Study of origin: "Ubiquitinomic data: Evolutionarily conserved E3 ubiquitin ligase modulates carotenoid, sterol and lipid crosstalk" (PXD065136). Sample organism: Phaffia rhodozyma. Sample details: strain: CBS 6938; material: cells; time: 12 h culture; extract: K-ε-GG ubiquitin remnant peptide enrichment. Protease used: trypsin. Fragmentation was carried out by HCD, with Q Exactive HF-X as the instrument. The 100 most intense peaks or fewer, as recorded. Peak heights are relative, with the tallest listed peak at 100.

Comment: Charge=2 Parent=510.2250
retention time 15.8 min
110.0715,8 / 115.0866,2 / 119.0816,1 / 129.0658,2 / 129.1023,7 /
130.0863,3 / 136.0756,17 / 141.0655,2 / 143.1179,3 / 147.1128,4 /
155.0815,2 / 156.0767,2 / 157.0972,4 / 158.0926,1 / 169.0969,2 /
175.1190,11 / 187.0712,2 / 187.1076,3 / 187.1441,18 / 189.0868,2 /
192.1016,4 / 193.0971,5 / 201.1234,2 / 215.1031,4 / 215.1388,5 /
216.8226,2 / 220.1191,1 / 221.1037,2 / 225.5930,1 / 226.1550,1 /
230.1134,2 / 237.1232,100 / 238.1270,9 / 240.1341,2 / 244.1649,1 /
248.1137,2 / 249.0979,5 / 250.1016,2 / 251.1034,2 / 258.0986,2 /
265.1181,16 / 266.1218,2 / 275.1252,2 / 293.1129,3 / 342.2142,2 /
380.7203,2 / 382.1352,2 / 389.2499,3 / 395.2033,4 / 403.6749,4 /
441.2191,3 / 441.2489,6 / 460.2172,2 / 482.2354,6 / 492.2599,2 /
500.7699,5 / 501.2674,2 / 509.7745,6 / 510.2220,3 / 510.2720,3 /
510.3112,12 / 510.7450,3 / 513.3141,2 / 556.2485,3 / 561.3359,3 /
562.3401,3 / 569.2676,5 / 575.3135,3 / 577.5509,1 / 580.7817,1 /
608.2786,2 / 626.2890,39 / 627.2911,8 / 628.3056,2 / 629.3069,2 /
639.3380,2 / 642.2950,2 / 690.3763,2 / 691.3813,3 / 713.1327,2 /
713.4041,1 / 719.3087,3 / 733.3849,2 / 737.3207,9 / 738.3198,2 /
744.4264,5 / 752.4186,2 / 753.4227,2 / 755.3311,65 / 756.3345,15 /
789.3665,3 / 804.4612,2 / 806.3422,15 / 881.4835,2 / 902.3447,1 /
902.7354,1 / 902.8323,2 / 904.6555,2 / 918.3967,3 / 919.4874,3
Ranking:
#1 TYEGSSGYR | almost certain
Calculated mass: 1018.4356 Da
Precursor error: -0.1 ppm
Bond coverage: 7 of 8
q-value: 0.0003
Taxon: Phaffia rhodozyma
Order taken from the database: G7-Y8
Identified fragments: 136.0756 Y immonium | 158.0926 y1-NH3 | 175.1190 y1 | 187.0712 int EG | 237.1232 a2 | 238.1270 a2 iso1 | 265.1181 b2 | 266.1218 b2 iso1 | 293.1129 int YE | 395.2033 y3 | 482.2354 y4 | 510.2220 precursor²⁺ | 569.2676 y5 | 608.2786 y6-H2O | 626.2890 y6 | 627.2911 y6 iso1 | 737.3207 y7-H2O | 738.3198 y7-H2O iso1 | 755.3311 y7 | 756.3345 y7 iso1 | 918.3967 y8